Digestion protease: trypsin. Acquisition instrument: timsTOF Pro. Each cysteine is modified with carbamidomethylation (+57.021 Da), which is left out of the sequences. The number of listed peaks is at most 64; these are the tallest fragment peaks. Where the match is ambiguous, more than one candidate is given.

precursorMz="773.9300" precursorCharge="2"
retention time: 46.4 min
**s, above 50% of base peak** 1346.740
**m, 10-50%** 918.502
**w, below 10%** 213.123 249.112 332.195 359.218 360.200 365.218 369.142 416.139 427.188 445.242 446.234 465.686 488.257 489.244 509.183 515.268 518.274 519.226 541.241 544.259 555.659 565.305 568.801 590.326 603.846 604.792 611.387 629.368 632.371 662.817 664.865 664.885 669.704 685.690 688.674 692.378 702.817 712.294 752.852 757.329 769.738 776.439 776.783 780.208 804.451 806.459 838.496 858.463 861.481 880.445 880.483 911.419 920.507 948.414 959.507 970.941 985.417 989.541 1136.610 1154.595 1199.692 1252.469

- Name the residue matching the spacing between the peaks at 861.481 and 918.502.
  Gap of 57.021 observed, consistent with residue mass 57.021 for glycine (G).

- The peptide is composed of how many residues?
  15 residues in total.

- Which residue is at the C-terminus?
  Arginine, i.e. R.

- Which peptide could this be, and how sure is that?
  SIPLFAGGLTTSQVR
How sure: 0.99

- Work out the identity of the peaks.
  LFA internal (332.195); y11++ (568.801); y5 (590.326); b6 (629.368); y13-H2O++ (664.865); y7 (804.451); y8 (861.481); y9 (918.502); y10 (989.541); y11 (1136.610); y13 (1346.740)

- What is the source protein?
  Type I secretion outer membrane protein rsaFb (rsaFb, A0A0H3C7S5), residues 313 to 327.

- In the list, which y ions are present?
  y5, y7, y8, y9, y10, y11 and y13.

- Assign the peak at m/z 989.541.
  m/z 989.541 is identified as y10, representing the last 10 residues (AGGLTTSQVR), charge 1+.

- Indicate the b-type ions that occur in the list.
  b6.